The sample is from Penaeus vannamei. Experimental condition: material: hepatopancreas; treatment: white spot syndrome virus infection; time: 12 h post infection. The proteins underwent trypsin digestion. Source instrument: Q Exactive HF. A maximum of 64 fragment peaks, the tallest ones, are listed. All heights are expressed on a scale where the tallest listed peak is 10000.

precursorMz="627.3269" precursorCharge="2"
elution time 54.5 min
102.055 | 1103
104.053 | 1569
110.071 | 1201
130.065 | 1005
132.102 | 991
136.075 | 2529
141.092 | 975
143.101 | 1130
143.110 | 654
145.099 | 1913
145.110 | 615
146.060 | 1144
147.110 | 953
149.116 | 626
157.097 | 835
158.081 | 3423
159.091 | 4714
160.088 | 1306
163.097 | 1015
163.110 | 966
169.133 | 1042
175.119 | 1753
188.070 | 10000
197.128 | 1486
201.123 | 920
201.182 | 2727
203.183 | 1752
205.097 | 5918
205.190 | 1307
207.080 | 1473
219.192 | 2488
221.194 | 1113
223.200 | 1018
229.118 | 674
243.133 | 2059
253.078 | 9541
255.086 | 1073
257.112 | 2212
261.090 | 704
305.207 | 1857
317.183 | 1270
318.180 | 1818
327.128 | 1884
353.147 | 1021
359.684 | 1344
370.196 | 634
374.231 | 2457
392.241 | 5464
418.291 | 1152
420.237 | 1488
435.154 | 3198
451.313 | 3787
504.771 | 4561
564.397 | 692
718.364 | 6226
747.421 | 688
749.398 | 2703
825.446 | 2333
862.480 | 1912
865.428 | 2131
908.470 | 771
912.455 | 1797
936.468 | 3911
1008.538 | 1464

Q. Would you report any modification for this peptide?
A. Yes. Modification(s): an iTRAQ 8-plex tag on the N-terminus.

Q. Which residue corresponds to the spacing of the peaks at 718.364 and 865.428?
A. Measured gap 147.064 versus residue mass 147.068: a match to phenylalanine (F).

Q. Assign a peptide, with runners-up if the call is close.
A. [iTRAQ8plex]-SPNDFALW
Reliability: confident

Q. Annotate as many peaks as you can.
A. W immonium at 159.091, y1 at 205.097, y2 at 318.180, int(PND) at 327.128, b1 at 392.241, b4 at 718.364, b5 at 865.428, a6 at 908.470, b6 at 936.468

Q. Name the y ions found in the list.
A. y1 and y2.

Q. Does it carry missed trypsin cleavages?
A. No missed cleavages.